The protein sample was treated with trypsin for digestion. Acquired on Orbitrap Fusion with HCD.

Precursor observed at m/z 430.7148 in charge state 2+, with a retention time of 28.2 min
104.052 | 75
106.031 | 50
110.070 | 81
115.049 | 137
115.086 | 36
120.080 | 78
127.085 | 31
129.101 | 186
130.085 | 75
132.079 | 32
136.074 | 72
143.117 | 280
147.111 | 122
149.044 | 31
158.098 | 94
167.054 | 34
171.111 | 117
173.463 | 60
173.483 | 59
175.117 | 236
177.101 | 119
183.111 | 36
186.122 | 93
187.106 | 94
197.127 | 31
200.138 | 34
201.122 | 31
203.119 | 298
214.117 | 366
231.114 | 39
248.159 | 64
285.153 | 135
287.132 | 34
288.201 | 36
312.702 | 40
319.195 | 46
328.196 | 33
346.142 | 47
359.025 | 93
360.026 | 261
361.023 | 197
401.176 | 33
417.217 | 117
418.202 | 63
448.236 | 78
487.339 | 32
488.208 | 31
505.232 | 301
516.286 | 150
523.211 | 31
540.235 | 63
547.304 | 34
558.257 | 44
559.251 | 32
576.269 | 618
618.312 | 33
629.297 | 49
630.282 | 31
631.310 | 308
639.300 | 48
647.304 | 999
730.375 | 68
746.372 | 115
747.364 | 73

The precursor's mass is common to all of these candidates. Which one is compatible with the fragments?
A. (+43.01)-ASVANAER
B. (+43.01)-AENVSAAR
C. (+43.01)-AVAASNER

Selected: C, (+43.01)-AVAASNER.

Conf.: strong
What each peak is:
* 115.049 = b1
* 143.117 = internal VA-CO
* 171.111 = internal VA
* 175.117 = y1
* 186.122 = a2
* 214.117 = b2
* 285.153 = b3
* 287.132 = y2-NH3
* 401.176 = y3-NH3
* 418.202 = y3
* 488.208 = y4-NH3
* 505.232 = y4
* 540.235 = b6-NH3
* 558.257 = y5-H2O
* 576.269 = y5
* 629.297 = y6-H2O
* 630.282 = y6-NH3
* 647.304 = y6
* 746.372 = y7